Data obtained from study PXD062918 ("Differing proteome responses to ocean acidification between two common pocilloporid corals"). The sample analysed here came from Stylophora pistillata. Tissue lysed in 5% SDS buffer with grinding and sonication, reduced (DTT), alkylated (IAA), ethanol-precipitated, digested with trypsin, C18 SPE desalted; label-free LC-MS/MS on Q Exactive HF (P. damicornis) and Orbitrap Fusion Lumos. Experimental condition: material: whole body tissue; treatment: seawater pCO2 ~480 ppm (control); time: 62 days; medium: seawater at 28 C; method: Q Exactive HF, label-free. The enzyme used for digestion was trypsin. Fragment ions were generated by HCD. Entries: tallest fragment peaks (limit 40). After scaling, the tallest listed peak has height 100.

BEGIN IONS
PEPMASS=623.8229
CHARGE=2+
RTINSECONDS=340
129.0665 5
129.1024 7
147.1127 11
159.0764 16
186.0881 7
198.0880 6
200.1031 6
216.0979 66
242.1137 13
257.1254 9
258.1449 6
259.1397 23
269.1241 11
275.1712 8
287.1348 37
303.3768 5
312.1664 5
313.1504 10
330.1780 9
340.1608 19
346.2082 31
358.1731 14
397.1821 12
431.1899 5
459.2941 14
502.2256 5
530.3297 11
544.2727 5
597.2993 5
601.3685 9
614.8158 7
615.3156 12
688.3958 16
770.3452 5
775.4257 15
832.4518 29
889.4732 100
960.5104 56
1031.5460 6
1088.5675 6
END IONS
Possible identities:
1. TGGAAGGSSAAIAQK	0.99
Modified residues: none
Molecular formula: C50H87N17O20
Explained intensity: 92%
Backbone bonds with an ion: 13 of 14
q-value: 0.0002
From protein: Microtubule-associated protein RP/EB family member 3 (MAPRE3, A0A2B4SHX4)
Position in protein: 165-179
Order not shown by the fragments: T1-G2
Marked peaks:
- 147.1127: y1
- 275.1712: y2
- 346.2082: y3
- 459.2941: y4
- 530.3297: y5
- 601.3685: y6
- 688.3958: y7
- 775.4257: y8
- 832.4518: y9
- 889.4732: y10
- 960.5104: y11
- 1031.5460: y12
- 1088.5675: y13
- 159.0764: b2
- 216.0979: b3
- 287.1348: b4
- 358.1731: b5
- 129.1024: y1-H2O
- 258.1449: y2-NH3
- 198.0880: b3-H2O
- 269.1241: b4-H2O
- 340.1608: b5-H2O
- 397.1821: b6-H2O
- 770.3452: b11-H2O
- 259.1397: a4
- 330.1780: a5
- 614.8158: precursor-H2O++
- 615.3156: precursor-NH3++
- 129.0665: internal-GA
- 186.0881: internal-GGA
- 200.1031: internal-AQ
- 257.1254: internal-GGAA